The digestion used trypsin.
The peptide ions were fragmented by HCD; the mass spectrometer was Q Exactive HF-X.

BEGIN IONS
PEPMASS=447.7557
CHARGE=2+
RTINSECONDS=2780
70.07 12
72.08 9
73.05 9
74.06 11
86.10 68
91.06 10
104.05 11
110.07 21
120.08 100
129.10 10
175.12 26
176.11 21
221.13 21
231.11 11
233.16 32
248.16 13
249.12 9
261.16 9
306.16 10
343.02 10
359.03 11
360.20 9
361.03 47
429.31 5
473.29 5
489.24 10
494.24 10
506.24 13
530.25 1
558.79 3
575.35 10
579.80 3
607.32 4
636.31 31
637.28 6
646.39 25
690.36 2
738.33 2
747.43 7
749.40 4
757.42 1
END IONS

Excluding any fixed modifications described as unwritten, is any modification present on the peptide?
None.

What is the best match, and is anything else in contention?
FTASSILR
ID confidence: high

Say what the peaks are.
175.12 → y1
575.35 → y5
646.39 → y6
747.43 → y7
249.12 → b2
231.11 → b2-18
221.13 → a2
74.06 → imm T
86.10 → imm L/I
120.08 → imm F
Probable co-eluting peptide: FLFEGQR (2+, m/z 448.73): b2 261.16, y3 360.20, y4 489.24, y5 636.31, y6 749.40